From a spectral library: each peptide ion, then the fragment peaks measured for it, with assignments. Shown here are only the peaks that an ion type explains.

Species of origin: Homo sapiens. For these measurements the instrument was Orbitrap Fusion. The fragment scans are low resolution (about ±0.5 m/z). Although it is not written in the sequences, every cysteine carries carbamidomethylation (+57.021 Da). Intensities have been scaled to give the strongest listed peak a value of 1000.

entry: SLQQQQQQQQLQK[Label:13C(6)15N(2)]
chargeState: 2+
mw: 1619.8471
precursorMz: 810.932
ms2:
- [137.14, 707, "y1-H2O"]
- [155.06, 471, "y1"]
- [173.09, 1000, "a2"]
- [201.09, 416, "b2"]
- [283.19, 297, "y2"]
- [329.17, 388, "b3"]
- [396.18, 500, "y3"]
- [524.37, 457, "y4"]
- [635.32, 193, "y5-NH3"]
- [652.35, 363, "y5"]
- [780.48, 361, "y6"]
- [908.41, 372, "y7"]
- [909.34, 198, "y7 iso1"]
- [1036.53, 440, "y8"]
- [1164.56, 447, "y9"]
- [1165.52, 224, "y9 iso1"]
- [1292.59, 332, "y10"]
Confidence: 99%

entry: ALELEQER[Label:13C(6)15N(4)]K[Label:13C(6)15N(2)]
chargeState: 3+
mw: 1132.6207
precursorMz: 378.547
ms2:
- [137.15, 219, "y1-H2O"]
- [155.13, 107, "y1"]
- [157.13, 1000, "a2"]
- [185.14, 389, "b2"]
- [214.12, 147, "b4++"]
- [296.16, 87, "b3-H2O"]
- [314.18, 182, "b3"]
- [321.25, 252, "y2"]
- [354.19, 80, "y5++"]
- [398.33, 114, "b7-H2O++"]
- [450.27, 260, "y3"]
- [578.30, 307, "y4"]
- [684.34, 92, "b6"]
- [707.32, 346, "y5"]
- [820.37, 125, "y6"]
Confidence: 99%